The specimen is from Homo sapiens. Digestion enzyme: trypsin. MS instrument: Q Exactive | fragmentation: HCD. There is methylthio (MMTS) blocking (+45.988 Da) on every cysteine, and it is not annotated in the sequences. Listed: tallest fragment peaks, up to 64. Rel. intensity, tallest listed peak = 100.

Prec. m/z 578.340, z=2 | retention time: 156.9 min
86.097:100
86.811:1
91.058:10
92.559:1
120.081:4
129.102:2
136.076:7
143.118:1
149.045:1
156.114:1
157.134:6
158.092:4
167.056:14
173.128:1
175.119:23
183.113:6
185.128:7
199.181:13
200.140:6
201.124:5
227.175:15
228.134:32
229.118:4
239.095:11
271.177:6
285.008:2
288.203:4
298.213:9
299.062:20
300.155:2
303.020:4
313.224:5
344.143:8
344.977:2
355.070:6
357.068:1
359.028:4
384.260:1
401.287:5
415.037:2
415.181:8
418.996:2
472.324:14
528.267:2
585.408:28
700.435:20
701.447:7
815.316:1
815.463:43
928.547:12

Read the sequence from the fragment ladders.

From precursor m/z 578.340 and charge 2+, the neutral mass comes to 1154.665 Da.

Take water plus a proton (19.018) as the start and read the y series from the C-terminus:
y1 175.119: +156.101 = R
y2 288.203: +113.084 = L/I
y3 401.287: +113.084 = L/I
y4 472.324: +71.037 = A
y5 585.408: +113.084 = L/I
y6 700.435: +115.027 = D
y7 815.463: +115.028 = D
y8 928.547: +113.084 = L/I
Mass difference, last y ion to MH+: 227.13 = possibly A + R, or L/I + N, or Q + V

Putting the steps together: <gap 227.13>LDDLALLR. This is not a full sequence. L = Leu or Ile.

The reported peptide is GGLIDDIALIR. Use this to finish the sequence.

227.13 = GGL (calculated 227.127)
Its calculated mass is 1154.666 Da, and the precursor gives 1154.665.

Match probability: 99%
Fragment assignments:
y1 +R	175.119
y2 +I	288.203
y3 +L	401.287
y4 +A	472.324
y5 +I	585.408
y6 +D	700.435
y7 +D	815.463
y8 +I	928.547
b3 +GGL	228.134
y1-NH3	158.092
y2-NH3	271.177
y3-NH3	384.260
a3	200.140
int IA-CO	157.134
int IA	185.128
int LI-CO	199.181
int ID-CO	201.124
int LI	227.175
int ID	229.118
int IAL	298.213
int DIA	300.155
int IDD	344.143
int DDIA	415.181
imm. L/I	86.097